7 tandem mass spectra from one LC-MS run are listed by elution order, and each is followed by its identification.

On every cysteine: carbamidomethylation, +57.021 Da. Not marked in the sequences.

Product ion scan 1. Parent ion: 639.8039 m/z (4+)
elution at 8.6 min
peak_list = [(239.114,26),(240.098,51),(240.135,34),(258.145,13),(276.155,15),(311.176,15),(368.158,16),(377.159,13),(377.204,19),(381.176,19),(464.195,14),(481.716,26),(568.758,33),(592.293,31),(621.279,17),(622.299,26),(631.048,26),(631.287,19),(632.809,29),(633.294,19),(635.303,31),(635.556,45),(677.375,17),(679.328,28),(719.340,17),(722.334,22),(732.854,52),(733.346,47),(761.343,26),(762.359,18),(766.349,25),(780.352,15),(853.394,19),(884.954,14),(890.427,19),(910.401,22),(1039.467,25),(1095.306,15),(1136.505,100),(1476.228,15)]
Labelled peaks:
276.155	y2
377.204	y3
592.293	y6
679.328	y7
766.349	y8
853.394	y9
910.401	y10
1039.467	y11
1136.505	y12
568.758	y12^2
632.809	y13^2
732.854	y15^2
258.145	y2-H2O
239.114	b2-H2O
240.098	b2-NH3
368.158	b3-NH3
761.343	b6-NH3
381.176	b6-NH3^2
481.716	b8-NH3^2
635.303	precursor-H2O^4
635.556	precursor-NH3^4
Possible identities:
1. QQQQHQNSIAEKPEGSSSGSATEK (prob. 0.90)
Theoretical neutral mass: 2555.1848 Da
Intensity explained: 63%
Bonds covered: 11 of 23
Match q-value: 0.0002

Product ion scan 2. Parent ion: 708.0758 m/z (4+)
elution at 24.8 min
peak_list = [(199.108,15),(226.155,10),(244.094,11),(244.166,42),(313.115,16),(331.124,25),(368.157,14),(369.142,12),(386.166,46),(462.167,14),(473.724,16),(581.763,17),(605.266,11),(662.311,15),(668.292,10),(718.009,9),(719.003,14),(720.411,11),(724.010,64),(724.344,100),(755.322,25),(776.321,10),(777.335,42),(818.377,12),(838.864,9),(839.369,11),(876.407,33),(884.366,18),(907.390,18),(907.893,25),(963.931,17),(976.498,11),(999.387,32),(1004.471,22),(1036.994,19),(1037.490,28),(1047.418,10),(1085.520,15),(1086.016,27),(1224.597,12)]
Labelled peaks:
244.166	y2
720.411	y6
1224.597	y11
1036.994	y19^2
1085.520	y20^2
724.010	y20^3
331.124	b4
462.167	b5
226.155	y2-H2O
313.115	b4-H2O
386.166	int. SNSP
724.344	y20^3+i
1037.490	y19^2+i
1086.016	y20^2+i
Possible identities:
1. AGSDMPTPPNSTSPHQSESNSPEHLPK (prob. 0.90)
Theoretical neutral mass: 2828.2671 Da
Intensity explained: 49%
Bonds covered: 7 of 26
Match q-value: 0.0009

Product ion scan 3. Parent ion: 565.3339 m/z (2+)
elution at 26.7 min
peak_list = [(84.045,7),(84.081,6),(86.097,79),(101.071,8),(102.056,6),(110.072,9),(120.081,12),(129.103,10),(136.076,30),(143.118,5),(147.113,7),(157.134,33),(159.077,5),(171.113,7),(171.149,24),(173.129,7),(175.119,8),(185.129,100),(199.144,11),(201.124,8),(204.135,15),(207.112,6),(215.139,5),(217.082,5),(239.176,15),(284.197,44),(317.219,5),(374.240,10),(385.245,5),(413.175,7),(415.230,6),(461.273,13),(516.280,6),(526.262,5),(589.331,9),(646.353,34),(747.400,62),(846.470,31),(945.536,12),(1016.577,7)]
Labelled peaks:
147.113	y1
204.135	y2
317.219	y3
374.240	y4
461.273	y5
589.331	y7
646.353	y8
747.400	y9
846.470	y10
945.536	y11
1016.577	y12
185.129	b2
284.197	b3
129.103	y1-H2O
157.134	a2
143.118	int. AV-CO
159.077	int. TG
171.113	int. AV
171.149	int. VV-CO
173.129	int. VT-CO
199.144	int. VV
201.124	int. VT
84.081	immonium K-NH3
86.097	immonium L/I
Possible identities:
1. IAVVTGGASGIGK (prob. 0.99)
Theoretical neutral mass: 1128.6503 Da
Intensity explained: 80%
Bonds covered: 11 of 12
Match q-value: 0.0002

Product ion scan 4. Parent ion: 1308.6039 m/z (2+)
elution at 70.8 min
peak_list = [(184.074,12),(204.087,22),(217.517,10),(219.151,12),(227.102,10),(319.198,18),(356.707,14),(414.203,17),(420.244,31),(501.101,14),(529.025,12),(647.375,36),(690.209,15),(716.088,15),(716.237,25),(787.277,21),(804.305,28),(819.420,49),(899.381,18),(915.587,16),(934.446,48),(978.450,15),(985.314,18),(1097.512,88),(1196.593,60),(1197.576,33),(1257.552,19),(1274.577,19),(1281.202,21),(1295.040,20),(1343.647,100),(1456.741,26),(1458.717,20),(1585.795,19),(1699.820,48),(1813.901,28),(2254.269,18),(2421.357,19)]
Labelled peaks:
319.198	y3
420.244	y4
647.375	y6
819.420	y8
934.446	y9
1097.512	y10
1196.593	y11
1343.647	y12
1456.741	y13
1699.820	y15
804.305	b8
716.237	b7-NH3
787.277	b8-NH3
899.381	b9-H2O
Possible identities:
1. TSDAEDNALDQIFVYDGDNLTTAK (prob. 0.90)
Theoretical neutral mass: 2615.1875 Da
Intensity explained: 59%
Bonds covered: 11 of 23
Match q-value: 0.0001

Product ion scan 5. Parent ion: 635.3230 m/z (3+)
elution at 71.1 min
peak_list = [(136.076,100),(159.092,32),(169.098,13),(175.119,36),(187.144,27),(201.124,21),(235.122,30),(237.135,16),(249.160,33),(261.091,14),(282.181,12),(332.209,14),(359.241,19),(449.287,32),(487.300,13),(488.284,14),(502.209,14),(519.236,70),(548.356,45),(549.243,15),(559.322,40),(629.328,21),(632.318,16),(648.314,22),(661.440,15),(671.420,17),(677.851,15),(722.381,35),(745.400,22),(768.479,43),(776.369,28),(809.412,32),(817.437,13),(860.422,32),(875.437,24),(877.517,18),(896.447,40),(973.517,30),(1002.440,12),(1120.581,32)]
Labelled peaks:
175.119	y1
519.236	y4
632.318	y5
745.400	y6
860.422	y7
973.517	y8
1120.581	y9
629.328	y10^2
677.851	y11^2
502.209	y4-NH3
249.160	a2
136.076	immonium Y
159.092	immonium W
Possible identities:
1. IYWSPHFIDLLPSCR (prob. 0.99)
Theoretical neutral mass: 1902.9451 Da
Intensity explained: 42%
Bonds covered: 9 of 14
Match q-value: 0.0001
Likely also present: HVLVVLTDMSSYAEALR, charge 3, m/z 635.34; its peaks: b2 237.135, y3 359.241, b4 449.287, y4 488.284, b5 548.356, y5 559.322, b6 661.440, y6 722.381, y7 809.412, b8 877.517, y8 896.447

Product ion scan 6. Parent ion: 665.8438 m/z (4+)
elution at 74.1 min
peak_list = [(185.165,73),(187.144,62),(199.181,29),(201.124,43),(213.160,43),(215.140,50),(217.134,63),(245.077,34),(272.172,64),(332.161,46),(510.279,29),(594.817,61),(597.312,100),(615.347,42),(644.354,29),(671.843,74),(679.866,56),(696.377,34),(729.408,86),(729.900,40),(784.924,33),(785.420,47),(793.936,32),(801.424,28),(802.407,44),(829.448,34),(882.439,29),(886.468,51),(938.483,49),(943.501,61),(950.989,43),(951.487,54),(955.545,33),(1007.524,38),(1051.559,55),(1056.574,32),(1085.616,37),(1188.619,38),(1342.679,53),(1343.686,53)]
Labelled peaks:
272.172	y2
510.279	y4
597.312	y5
696.377	y6
938.483	y8
1051.559	y9
1188.619	y10
594.817	y10^2
644.354	y11^2
679.866	y12^2
729.408	y13^2
886.468	y16^2
950.989	y17^2
1007.524	y18^2
784.924	y14-NH3^2
201.124	int. SL
245.077	int. ED
332.161	int. SPF
785.420	y14-NH3^2+i
951.487	y17^2+i
Possible identities:
1. DSPFSLLEDAQVAVHLNQVSTHPR (prob. 0.99)
Theoretical neutral mass: 2659.3354 Da
Intensity explained: 52%
Bonds covered: 13 of 23
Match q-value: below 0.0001

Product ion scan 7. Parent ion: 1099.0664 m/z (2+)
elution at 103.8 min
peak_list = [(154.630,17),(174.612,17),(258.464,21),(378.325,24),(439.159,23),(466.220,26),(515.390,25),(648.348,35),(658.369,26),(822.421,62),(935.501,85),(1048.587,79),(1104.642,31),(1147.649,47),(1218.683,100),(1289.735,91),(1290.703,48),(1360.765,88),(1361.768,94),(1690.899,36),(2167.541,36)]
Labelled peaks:
648.348	y5
822.421	y7
935.501	y8
1048.587	y9
1147.649	y10
1218.683	y11
1289.735	y12
1360.765	y13
1361.768	y13+i
Possible identities:
1. GSDTFDTLAAAVILSSLICSR (prob. 0.90)
Theoretical neutral mass: 2196.1096 Da
Intensity explained: 67%
Bonds covered: 8 of 20
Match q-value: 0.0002

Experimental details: The protease used was trypsin. Which fragmentation method? HCD.